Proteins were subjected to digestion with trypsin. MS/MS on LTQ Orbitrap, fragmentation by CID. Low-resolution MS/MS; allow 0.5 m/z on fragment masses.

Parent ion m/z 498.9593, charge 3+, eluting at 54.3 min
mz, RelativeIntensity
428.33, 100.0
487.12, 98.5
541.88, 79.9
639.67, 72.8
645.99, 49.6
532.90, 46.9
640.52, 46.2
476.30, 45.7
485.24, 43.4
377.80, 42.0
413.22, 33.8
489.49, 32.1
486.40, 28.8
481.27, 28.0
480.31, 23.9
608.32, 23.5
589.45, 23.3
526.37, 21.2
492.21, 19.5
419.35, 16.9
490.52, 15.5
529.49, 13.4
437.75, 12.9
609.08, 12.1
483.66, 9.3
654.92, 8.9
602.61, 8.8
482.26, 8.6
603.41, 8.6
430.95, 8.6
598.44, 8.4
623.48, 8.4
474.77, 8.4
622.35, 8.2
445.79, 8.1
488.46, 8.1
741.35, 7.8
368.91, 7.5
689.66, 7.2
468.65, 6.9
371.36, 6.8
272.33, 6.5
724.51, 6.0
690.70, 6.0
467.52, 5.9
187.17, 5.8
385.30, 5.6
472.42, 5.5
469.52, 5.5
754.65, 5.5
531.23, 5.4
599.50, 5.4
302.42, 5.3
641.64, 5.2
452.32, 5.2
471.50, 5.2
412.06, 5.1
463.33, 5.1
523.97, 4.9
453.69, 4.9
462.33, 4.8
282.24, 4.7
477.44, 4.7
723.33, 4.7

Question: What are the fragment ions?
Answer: 187.17 [b2], 282.24 [b3-18], 377.80 [y7^2], 413.22 [b4], 428.33 [y8^2], 472.42 [y4], 485.24 [y9^2], 526.37 [b5], 529.49 [y5], 541.88 [y10^2], 598.44 [y11^2], 622.35 [b6-18], 623.48 [b6-17], 654.92 [y12^2], 754.65 [y7]

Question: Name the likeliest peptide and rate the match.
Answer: VSLIINTPQGTVPR
Posterior probability: 99%

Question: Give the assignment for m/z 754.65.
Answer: The ion observed at m/z 754.65 is y7. It represents the last 7 residues (PQGTVPR), charge 1+.

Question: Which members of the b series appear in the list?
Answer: b2, b4 and b5.

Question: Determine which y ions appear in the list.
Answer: y4, y5, y7, y8, y9, y10, y11 and y12.